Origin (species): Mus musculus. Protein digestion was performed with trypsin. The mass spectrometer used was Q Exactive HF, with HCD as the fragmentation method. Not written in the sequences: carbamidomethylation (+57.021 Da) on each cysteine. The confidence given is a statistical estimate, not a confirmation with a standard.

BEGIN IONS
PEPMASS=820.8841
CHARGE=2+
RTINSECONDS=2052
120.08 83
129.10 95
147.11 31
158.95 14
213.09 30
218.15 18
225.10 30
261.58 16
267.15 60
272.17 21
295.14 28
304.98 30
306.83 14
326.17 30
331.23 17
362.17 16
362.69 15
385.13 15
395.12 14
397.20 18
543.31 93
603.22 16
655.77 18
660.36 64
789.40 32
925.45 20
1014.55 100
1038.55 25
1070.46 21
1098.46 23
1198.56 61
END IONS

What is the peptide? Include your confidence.
FASHCLMNHPDLAK
Confidence: 0.99

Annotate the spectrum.
imm. F	120.08
y(1)-H2O	129.10
y(1)	147.11
y(2)	218.15
PDL internal	326.17
y(3)	331.23
PDLA internal	397.20
y(5)	543.31
b(5)	603.22
b(11) 2+	655.77
y(8)	925.45
y(9)	1038.55
a(9)	1070.46
b(9)	1098.46
y(10)	1198.56

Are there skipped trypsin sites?
Count: 0.